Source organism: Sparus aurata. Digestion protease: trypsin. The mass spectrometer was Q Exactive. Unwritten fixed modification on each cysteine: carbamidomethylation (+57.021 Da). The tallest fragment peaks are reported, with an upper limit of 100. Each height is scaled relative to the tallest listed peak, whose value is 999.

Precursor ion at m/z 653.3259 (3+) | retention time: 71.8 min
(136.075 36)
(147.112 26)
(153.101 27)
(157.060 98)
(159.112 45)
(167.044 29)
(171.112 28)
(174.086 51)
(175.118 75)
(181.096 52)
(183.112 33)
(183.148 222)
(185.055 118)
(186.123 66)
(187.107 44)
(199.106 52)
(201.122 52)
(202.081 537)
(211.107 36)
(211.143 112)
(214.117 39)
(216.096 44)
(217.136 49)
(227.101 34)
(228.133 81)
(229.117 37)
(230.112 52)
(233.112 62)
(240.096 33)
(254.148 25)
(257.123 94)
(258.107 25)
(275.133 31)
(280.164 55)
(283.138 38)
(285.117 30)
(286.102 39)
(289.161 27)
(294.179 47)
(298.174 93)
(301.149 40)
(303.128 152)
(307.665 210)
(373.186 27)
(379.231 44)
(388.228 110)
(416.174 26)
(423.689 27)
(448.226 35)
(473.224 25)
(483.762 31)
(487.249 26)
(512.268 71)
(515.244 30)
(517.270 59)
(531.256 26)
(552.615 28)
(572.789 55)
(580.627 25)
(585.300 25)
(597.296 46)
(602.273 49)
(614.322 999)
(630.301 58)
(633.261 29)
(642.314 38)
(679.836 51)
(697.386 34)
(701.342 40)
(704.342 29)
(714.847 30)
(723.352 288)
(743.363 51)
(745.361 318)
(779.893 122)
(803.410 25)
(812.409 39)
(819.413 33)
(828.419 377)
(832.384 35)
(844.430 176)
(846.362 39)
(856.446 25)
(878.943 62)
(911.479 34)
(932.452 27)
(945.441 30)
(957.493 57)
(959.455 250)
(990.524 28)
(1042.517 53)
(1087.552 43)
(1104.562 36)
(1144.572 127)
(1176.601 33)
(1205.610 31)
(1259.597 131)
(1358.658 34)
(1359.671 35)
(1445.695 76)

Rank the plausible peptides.
SNTPISVDGKDVMPEVNR (0.99)

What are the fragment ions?
175.118 = y(1)+ | 289.161 = y(2)+ | 388.228 = y(3)+ | 517.270 = y(4)+ | 614.322 = y(5)+ | 307.665 = y(5)++ | 745.361 = y(6)+ | 373.186 = y(6)++ | 844.430 = y(7)+ | 959.455 = y(8)+ | 1087.552 = y(9)+ | 1144.572 = y(10)+ | 572.789 = y(10)++ | 1259.597 = y(11)+ | 630.301 = y(11)++ | 1358.658 = y(12)+ | 679.836 = y(12)++ | 1445.695 = y(13)+ | 723.352 = y(13)++ | 779.893 = y(14)++ | 828.419 = y(15)++ | 552.615 = y(15)+++ | 878.943 = y(16)++ | 202.081 = b(2)+ | 303.128 = b(3)+ | 597.296 = y(5)-NH3+ | 819.413 = y(15)-H2O++ | 185.055 = b(2)-NH3+ | 285.117 = b(3)-H2O+ | 286.102 = b(3)-NH3+ | 174.086 = a(2)+ | 275.133 = a(3)+ | 159.112 = internal SV-CO | 171.112 = internal TP-CO | 181.096 = internal TP-H2O | 183.112 = internal IS-H2O | 183.148 = internal PI-CO | 186.123 = internal GK | 187.107 = internal SV | 199.106 = internal TP | 201.122 = internal IS | 211.107 = internal EV-H2O | 211.143 = internal PI | 214.117 = internal VN | 216.096 = internal NT | 227.101 = internal PE | 229.117 = internal EV | 280.164 = internal PIS-H2O | 298.174 = internal PIS | 301.149 = internal DGK | 416.174 = internal DGKD | 512.268 = internal PISVD | 1359.671 = y(12)+ M+1